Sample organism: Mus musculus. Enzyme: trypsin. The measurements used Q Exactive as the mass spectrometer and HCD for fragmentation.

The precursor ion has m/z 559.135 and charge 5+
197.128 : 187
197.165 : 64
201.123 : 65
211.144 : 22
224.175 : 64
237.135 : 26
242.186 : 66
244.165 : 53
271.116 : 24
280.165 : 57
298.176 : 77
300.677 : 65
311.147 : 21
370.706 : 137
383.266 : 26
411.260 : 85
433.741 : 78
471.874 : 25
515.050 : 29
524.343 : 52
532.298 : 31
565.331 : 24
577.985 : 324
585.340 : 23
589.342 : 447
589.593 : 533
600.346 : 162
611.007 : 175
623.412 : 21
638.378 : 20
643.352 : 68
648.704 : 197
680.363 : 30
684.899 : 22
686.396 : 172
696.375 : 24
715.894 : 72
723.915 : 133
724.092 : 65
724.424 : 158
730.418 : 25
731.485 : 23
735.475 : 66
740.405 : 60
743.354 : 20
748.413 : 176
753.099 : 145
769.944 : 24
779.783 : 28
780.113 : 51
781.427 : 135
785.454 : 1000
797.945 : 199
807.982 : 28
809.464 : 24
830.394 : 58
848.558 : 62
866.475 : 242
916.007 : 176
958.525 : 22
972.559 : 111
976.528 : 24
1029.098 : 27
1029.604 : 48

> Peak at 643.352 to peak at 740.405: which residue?
The step is 97.053; proline (P) has residue mass 97.053 and matches it.

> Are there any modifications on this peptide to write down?
Yes, specifically carbamidomethylation on C13.

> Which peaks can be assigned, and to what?
mz,ion
643.352,y6+
740.405,y7+
370.706,y7++
748.413,y13++
797.945,y14++
532.298,y14+++
866.475,y15++
577.985,y15+++
916.007,y16++
611.007,y16+++
972.559,y17++
648.704,y17+++
1029.098,y18++
686.396,y18+++
724.092,y19+++
753.099,y20+++
785.454,y21+++
242.186,b2+
735.475,b7+
848.558,b8+
224.175,b2-H2O+
211.144,b4-NH3++
197.128,internal PV
201.123,internal SL
237.135,internal VH
280.165,internal PSL-H2O
298.176,internal PSL
411.260,internal PSLL
524.343,internal PSLLL
623.412,internal PSLLLV
724.424,y19+++ M+1
1029.604,y18++ M+1

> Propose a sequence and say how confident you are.
KLPVPSLLLVHVC(cam)TRPLKPPGQVSR (0.99)

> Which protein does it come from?
Alpha-L-iduronidase (Idua, P48441), residues 519 to 543.

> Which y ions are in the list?
y6, y7, y13, y14, y15, y16, y17, y18, y19, y20 and y21.

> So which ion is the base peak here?
m/z 785.454: y21+++, the last 21 residues (PSLLLVHVCTRPLKPPGQVSR), charge 3+.